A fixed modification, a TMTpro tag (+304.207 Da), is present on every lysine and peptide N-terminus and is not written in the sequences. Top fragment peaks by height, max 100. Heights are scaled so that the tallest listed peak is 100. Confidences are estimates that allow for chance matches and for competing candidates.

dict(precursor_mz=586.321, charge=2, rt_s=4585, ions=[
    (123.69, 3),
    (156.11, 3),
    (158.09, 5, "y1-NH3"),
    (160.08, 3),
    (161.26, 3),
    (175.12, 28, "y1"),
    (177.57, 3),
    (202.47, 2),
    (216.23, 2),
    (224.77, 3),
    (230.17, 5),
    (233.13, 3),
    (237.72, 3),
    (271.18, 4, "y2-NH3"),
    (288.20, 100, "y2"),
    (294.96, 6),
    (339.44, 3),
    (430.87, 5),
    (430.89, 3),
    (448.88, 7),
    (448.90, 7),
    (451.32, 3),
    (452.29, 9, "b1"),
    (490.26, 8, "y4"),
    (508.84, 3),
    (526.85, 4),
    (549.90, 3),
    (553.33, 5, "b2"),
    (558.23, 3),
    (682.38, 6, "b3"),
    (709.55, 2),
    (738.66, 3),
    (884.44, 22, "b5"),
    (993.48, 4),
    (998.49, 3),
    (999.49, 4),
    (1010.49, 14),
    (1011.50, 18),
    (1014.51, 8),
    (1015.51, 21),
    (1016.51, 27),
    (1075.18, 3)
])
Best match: FTESDLR
Est. probability: 0.95
Elemental formula: C45[13C]7H83N11[15N]2O17; Theoretical neutral mass: 1170.6205 Da; Share of listed intensity explained: 50%; Backbone bonds with an ion: 5 of 6; Source protein: Aftiphilin (Aftph, Q80WT5); Location: 493-499; Organism: Mus musculus; Precursor neutral mass: 1170.627 Da; Residues the ladder does not order: S4-D5

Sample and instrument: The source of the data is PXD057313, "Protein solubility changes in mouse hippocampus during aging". Organism of origin: Mus musculus. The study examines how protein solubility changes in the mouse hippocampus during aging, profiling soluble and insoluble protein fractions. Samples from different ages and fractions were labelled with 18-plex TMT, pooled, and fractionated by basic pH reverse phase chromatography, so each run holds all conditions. enzyme=trypsin. Fragmentation by HCD; spectra measured on Orbitrap Exploris 480.